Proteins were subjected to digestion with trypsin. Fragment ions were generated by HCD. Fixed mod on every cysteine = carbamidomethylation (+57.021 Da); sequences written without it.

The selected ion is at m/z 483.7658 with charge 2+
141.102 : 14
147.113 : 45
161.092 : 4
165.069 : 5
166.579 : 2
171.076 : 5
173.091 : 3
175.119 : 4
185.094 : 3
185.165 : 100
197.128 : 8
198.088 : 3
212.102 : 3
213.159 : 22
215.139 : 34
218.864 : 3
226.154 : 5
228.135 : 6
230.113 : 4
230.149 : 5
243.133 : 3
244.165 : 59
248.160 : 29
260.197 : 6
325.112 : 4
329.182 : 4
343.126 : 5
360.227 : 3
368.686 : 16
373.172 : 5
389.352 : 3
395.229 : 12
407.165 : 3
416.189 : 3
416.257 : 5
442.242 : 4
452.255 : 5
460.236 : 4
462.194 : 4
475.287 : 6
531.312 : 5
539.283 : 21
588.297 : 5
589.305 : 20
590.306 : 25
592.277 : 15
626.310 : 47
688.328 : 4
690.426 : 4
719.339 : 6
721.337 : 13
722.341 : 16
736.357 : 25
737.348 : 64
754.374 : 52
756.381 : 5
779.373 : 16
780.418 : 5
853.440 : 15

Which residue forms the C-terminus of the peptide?
Lysine, symbol K.

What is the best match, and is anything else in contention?
LVQSGSFTK - 0.99

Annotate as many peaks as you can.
{"y1": 147.113, "a2": 185.165, "b2": 213.159, "int. VQ": 228.135, "y2-H2O": 230.149, "y2": 248.160, "y7-H2O^2+": 368.686, "y3": 395.229, "y5": 539.283, "y6": 626.310, "y7-H2O": 736.357, "y7-NH3": 737.348, "y7": 754.374, "y8": 853.440}